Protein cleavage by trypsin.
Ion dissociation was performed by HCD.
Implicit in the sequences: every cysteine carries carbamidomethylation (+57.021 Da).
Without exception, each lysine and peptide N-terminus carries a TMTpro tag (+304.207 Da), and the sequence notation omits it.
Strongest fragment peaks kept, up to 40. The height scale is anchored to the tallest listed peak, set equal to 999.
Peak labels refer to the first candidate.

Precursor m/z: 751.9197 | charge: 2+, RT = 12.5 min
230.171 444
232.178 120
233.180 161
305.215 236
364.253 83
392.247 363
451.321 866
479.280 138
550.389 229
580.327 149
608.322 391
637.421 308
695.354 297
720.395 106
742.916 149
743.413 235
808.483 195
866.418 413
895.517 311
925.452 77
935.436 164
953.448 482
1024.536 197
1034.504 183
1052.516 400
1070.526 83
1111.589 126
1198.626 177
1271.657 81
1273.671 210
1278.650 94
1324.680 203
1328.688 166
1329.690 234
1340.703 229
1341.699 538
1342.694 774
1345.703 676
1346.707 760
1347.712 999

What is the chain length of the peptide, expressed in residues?
9 amino acid residues.

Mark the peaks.
| m/z | ion |
|---|---|
| 305.215 | whole tag |
| 364.253 | a1 |
| 392.247 | b1 |
| 451.321 | y1 |
| 479.280 | b2 |
| 550.389 | y2 |
| 580.327 | a3 |
| 608.322 | b3 |
| 637.421 | y3 |
| 695.354 | b4 |
| 742.916 | precursor-H2O²⁺ |
| 743.413 | precursor-NH3²⁺ |
| 808.483 | y5 |
| 866.418 | b6 |
| 895.517 | y6 |
| 925.452 | a7 |
| 935.436 | b7-H2O |
| 953.448 | b7 |
| 1034.504 | b8-H2O |
| 1052.516 | b8 |
| 1111.589 | y8 |

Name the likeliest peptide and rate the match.
SSESGNSVK - secure

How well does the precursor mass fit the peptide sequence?
The calculated m/z comes out at 751.9189, for an error of +1.0 ppm.